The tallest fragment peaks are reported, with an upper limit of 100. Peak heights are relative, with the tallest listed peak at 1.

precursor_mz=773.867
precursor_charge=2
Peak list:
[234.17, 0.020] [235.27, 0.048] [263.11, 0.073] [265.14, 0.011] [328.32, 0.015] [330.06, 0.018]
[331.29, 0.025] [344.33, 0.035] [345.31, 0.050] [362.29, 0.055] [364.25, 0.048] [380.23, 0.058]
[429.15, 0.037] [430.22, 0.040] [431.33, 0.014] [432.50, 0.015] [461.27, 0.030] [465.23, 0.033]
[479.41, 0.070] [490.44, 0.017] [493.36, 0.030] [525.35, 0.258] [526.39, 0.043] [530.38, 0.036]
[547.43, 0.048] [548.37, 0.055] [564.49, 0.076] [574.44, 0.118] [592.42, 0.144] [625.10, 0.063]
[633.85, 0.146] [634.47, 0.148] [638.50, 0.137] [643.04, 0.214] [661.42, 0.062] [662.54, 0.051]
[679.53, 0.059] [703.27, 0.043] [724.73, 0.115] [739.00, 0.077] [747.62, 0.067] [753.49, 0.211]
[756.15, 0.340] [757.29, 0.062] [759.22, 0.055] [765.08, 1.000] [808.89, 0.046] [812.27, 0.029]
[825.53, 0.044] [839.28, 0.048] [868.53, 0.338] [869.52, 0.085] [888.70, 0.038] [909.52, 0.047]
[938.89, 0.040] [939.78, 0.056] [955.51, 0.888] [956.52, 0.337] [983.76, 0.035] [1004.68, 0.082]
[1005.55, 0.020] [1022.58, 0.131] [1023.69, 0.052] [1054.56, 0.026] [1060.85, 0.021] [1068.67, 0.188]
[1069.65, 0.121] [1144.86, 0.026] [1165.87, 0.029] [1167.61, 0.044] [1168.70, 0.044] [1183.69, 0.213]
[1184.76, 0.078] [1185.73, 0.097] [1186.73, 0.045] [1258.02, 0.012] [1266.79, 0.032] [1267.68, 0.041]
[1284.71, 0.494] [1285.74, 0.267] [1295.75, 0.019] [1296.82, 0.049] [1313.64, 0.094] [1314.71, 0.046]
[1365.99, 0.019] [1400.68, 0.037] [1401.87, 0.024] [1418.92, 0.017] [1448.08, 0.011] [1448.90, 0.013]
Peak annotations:
  234.17 y2
  362.29 y3
  525.35 y4
  638.50 y5
  753.49 y6
  868.53 y7
  955.51 y8
  1068.67 y9
  1183.69 y10
  1284.71 y11
  643.04 y11(2+)
  724.73 y12(2+)
  263.11 b2
  364.25 b3
  479.41 b4
  592.42 b5
  679.53 b6
  909.52 b8
  1022.58 b9
  1185.73 b10
  1313.64 b11
  1400.68 b12
  344.33 y3-18
  345.31 y3-17
  1266.79 y11-18
  1267.68 y11-17
  633.85 y11-18(2+)
  461.27 b4-18
  574.44 b5-18
  661.42 b6-18
  1004.68 b9-18
  1167.61 b10-18
  1295.75 b11-18
  235.27 a2
  564.49 a5
  765.08 precursor-18(2+)
  526.39 y4 iso1
  869.52 y7 iso1
  956.52 y8 iso1
  1023.69 b9 iso1
  1069.65 y9 iso1
  1184.76 y10 iso1
  1186.73 b10 iso1
  1285.74 y11 iso1
  1314.71 b11 iso1
  1401.87 b12 iso1
Proposed sequence: VYTDLSDDLYQSK
Posterior probability: 99%
Molecular formula: C68H103N15O26
Monoisotopic mass: 1545.7199 Da
Explained intensity: 77%
Protein: Glutamate synthase, large subunit (gltB, A0A0H3KEH4)
Location: 203-215
Taxon: Staphylococcus aureus

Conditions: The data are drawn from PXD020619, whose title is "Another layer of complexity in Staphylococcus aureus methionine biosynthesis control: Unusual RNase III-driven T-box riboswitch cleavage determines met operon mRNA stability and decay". Sample organism: Staphylococcus aureus subsp. aureus str. Newman. Conditions of this sample: strain: Newman; material: cells; medium: chemically defined medium without methionine; treatment: methionine addition after methionine deprivation; dose: 10 mM methionine. Digestion was done with trypsin. MS2 resolution: low (0.5 m/z tolerance).